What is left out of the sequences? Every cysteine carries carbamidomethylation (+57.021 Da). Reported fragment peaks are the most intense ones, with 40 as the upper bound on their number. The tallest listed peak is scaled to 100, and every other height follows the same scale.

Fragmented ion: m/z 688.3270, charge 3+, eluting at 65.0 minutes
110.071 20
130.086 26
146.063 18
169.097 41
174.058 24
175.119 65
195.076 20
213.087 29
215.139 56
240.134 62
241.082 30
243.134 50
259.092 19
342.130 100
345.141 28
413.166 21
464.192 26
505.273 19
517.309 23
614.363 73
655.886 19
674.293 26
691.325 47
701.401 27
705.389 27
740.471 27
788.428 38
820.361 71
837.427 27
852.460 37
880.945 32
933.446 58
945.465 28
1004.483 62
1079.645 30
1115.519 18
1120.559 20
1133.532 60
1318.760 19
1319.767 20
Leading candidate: (ac)-MESGARPIGSSCSSPAALSR
Reliability: very high, 99%
Elemental formula: C82H139N27O31S2 | Theoretical neutral mass: 2061.9572 Da | Share of listed intensity explained: 34% | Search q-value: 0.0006 | Protein's organism: Mus musculus | Measured neutral mass: 2061.959 Da
Assignments:
110.071 20 ?
130.086 26 ?
146.063 18 a1
169.097 41 ?
174.058 24 b1
175.119 65 y1
195.076 20 ?
213.087 29 ?
215.139 56 ?
240.134 62 int PAA
241.082 30 ?
243.134 50 ?
259.092 19 ?
342.130 100 ?
345.141 28 int ESGA
413.166 21 ?
464.192 26 ?
505.273 19 ?
517.309 23 y5
614.363 73 y6
655.886 19 ?
674.293 26 b6
691.325 47 ?
701.401 27 y7
705.389 27 ?
740.471 27 ?
788.428 38 y8
820.361 71 ?
837.427 27 y17 2+
852.460 37 ?
880.945 32 y18 2+
933.446 58 ?
945.465 28 y19 2+
1004.483 62 ?
1079.645 30 ?
1115.519 18 b11
1120.559 20 ?
1133.532 60 ?
1318.760 19 ?
1319.767 20 ?

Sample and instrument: The origin of the sample is Mus musculus. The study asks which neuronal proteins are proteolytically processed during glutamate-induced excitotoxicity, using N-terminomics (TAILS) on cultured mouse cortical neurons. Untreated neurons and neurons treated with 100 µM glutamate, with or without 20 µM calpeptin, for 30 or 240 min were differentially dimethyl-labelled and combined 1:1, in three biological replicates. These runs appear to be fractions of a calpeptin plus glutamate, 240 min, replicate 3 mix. Sample details: strain: C57BL/6; material: primary cortical neurons (embryonic, 7 days in vitro); medium: neurobasal medium with B27; extract: N-terminal peptide enrichment (TAILS); fraction: fraction 1. Protease used: trypsin. Run on LTQ Orbitrap, fragmented with HCD.